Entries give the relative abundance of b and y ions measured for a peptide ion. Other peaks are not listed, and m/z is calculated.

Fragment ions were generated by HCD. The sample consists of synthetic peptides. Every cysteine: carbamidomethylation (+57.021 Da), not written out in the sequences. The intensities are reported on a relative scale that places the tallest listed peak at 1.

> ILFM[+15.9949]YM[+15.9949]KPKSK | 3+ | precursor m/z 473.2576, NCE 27
147.113:0.12 = y1
227.175:0.16 = b2
234.145:0.03 = y2
449.247:0.04 = y7 2+
459.293:0.04 = y4
522.764:0.11 = y8 2+
596.299:1.00 = y9 2+
652.841:0.47 = y10 2+
897.486:0.04 = y7

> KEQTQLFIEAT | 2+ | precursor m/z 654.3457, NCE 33
120.066:0.73 = y1
191.103:0.50 = y2
258.145:0.05 = b2
308.158:0.10 = b5 2+
320.145:0.12 = y3
364.701:0.22 = b6 2+
386.203:0.10 = b3
433.229:0.03 = y4
438.235:0.23 = b7 2+
487.251:0.05 = b4
494.777:0.05 = b8 2+
559.298:0.02 = b9 2+
615.310:0.29 = b5
728.394:0.85 = b6
875.462:1.00 = b7
988.546:0.42 = b8
1117.589:0.22 = b9
1188.626:0.03 = b10

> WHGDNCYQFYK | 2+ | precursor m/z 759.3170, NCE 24
147.113:0.07 = y1
310.176:0.09 = y2
324.146:0.75 = b2
381.167:0.02 = b3
457.245:0.09 = y3
496.194:0.03 = b4
531.198:0.04 = b8 2+
604.733:0.04 = b9 2+
610.237:0.02 = b5
666.277:0.71 = y10 2+
748.366:0.03 = y5
770.267:0.03 = b6
1022.440:0.09 = y7
1061.389:0.07 = b8
1137.467:0.06 = y8
1194.488:1.00 = y9
1208.458:0.11 = b9
1331.547:0.03 = y10
1371.521:0.07 = b10

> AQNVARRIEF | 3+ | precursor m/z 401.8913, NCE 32
166.086:0.14 = y1
200.103:0.09 = b2
295.129:0.01 = y2
314.146:0.01 = b3
360.711:0.01 = y5 2+
396.230:0.07 = y6 2+
398.730:0.01 = b7 2+
445.764:0.12 = y7 2+
502.785:1.00 = y8 2+
519.794:0.01 = b9 2+
564.314:0.05 = y4
566.815:0.66 = y9 2+
791.452:0.01 = y6

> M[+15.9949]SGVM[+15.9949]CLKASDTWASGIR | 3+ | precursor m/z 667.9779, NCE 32
175.119:0.16 = y1
235.075:0.43 = b2
292.096:0.10 = b3
345.224:0.12 = y3
391.165:0.08 = b4
432.257:0.57 = y4
503.294:1.00 = y5
549.243:0.03 = b10 2+
596.309:0.17 = y11 2+
652.852:0.07 = y12 2+
689.373:0.54 = y6
732.867:0.17 = y13 2+
790.421:0.41 = y7
806.385:0.34 = y14 2+
811.315:0.03 = b7
855.919:0.08 = y15 2+
884.429:0.38 = y16 2+
905.448:0.30 = y8
927.945:0.28 = y17 2+
992.480:0.49 = y9
1063.517:0.73 = y10
1191.612:0.30 = y11
1304.696:0.04 = y12
1464.726:0.08 = y13

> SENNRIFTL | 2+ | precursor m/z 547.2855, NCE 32
132.102:0.43 = y1
217.082:0.38 = b2
233.150:0.94 = y2
301.138:0.11 = b5 2+
481.738:0.08 = b8 2+
601.269:0.54 = b5
649.403:0.10 = y5
714.353:0.51 = b6
763.446:0.20 = y6
861.421:0.76 = b7
877.489:1.00 = y7
962.469:0.23 = b8

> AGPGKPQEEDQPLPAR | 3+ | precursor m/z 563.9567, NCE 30
129.066:0.07 = b2
172.108:0.03 = y3 2+
175.119:0.05 = y1
226.119:0.05 = b3
277.176:0.25 = y5 2+
283.140:0.03 = b4
343.209:0.36 = y3
383.198:0.02 = b8 2+
411.235:0.05 = b5
447.719:0.02 = b9 2+
456.293:0.08 = y4
505.233:0.22 = b10 2+
508.288:0.02 = b6
553.346:1.00 = y5
569.262:0.03 = b11 2+
636.346:0.02 = b7
640.318:0.05 = y11 2+
681.404:0.09 = y6
732.876:0.04 = y13 2+
765.389:0.05 = b8
781.402:0.11 = y14 2+
796.431:0.07 = y7
809.913:0.05 = y15 2+
894.432:0.05 = b9
925.474:0.02 = y8
1009.458:0.12 = b10
1054.516:0.01 = y9
1137.517:0.06 = b11
1279.628:0.03 = y11

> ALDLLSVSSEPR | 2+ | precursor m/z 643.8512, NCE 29
175.119:0.32 = y1
185.128:0.35 = b2
272.172:0.33 = y2
300.155:0.62 = b3
401.214:0.07 = y3
413.239:0.42 = b4
488.246:0.15 = y4
526.324:0.11 = b5
575.278:0.43 = y5
608.333:0.07 = y11 2+
674.347:0.25 = y6
761.379:1.00 = y7
874.463:0.45 = y8
987.547:0.11 = y9

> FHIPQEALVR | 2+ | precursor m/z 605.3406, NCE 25
175.119:0.01 = y1
274.187:0.01 = y2
285.135:0.56 = b2
387.271:0.01 = y3
398.219:0.68 = b3
406.735:0.01 = y7 2+
458.309:0.01 = y4
463.277:0.03 = y8 2+
495.271:0.01 = b4
531.806:0.06 = y9 2+
587.351:0.01 = y5
623.330:0.01 = b5
715.410:0.01 = y6
752.373:0.01 = b6
812.462:1.00 = y7
823.410:0.01 = b7
925.547:0.24 = y8
936.494:0.01 = b8
1035.562:0.01 = b9

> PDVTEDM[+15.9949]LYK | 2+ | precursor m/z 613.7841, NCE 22
147.113:0.24 = y1
213.087:1.00 = b2
310.176:0.14 = y2
312.155:0.62 = b3
413.203:0.16 = b4
570.296:0.17 = y4
685.323:0.12 = y5
814.365:0.32 = y6
915.413:0.78 = y7
917.392:0.12 = b8
1014.481:0.66 = y8
1129.508:0.37 = y9

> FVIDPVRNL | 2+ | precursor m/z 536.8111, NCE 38
132.102:0.01 = y1
246.145:0.01 = y2
247.144:0.17 = b2
299.687:0.08 = y5 2+
357.201:0.01 = y6 2+
360.228:0.01 = b3
402.246:0.03 = y3
475.255:0.01 = b4
501.314:0.03 = y4
598.367:1.00 = y5
713.394:0.14 = y6
826.478:0.17 = y7
827.477:0.06 = b7
925.547:0.02 = y8
941.520:0.01 = b8

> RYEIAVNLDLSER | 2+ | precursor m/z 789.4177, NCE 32
175.119:0.38 = y1
304.162:0.02 = y2
320.172:0.03 = b2
366.706:0.02 = b6 2+
391.194:0.04 = y3
423.727:0.02 = b7 2+
449.214:0.16 = b3
480.269:0.02 = b8 2+
504.278:0.94 = y4
537.783:0.02 = b9 2+
562.298:0.06 = b4
619.305:0.04 = y5
633.336:0.10 = b5
732.389:0.17 = y6
732.404:0.17 = b6
846.432:0.19 = y7
846.447:0.19 = b7
945.500:0.09 = y8
959.531:0.07 = b8
1016.537:0.15 = y9
1074.558:1.00 = b9
1129.621:0.19 = y10
1187.642:0.07 = b10
1258.664:0.10 = y11
1274.674:0.06 = b11
1403.717:0.17 = b12
1421.727:0.24 = y12

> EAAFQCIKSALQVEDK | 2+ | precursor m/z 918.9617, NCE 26
147.113:0.30 = y1
201.087:0.16 = b2
262.140:0.81 = y2
272.124:0.49 = b3
391.182:0.62 = y3
419.193:0.23 = b4
490.251:0.61 = y4
547.251:0.21 = b5
553.769:0.03 = b10 2+
610.311:0.03 = b11 2+
618.309:0.38 = y5
645.840:0.15 = y11 2+
674.340:0.12 = b12 2+
707.282:0.24 = b6
709.869:0.34 = y12 2+
723.874:0.08 = b13 2+
731.393:0.28 = y6
783.403:0.89 = y13 2+
788.395:0.05 = b14 2+
802.430:0.27 = y7
818.922:0.78 = y14 2+
820.366:0.32 = b7
845.909:0.13 = b15 2+
854.440:0.37 = y15 2+
889.463:1.00 = y8
948.461:0.13 = b8
1017.557:0.85 = y9
1035.493:0.15 = b9
1106.530:0.21 = b10
1130.642:0.42 = y10
1219.614:0.26 = b11
1290.672:0.70 = y11
1347.673:0.20 = b12
1418.731:0.32 = y12
1446.741:0.24 = b13
1565.799:0.10 = y13
1575.784:0.20 = b14
1636.836:0.03 = y14
1690.811:0.18 = b15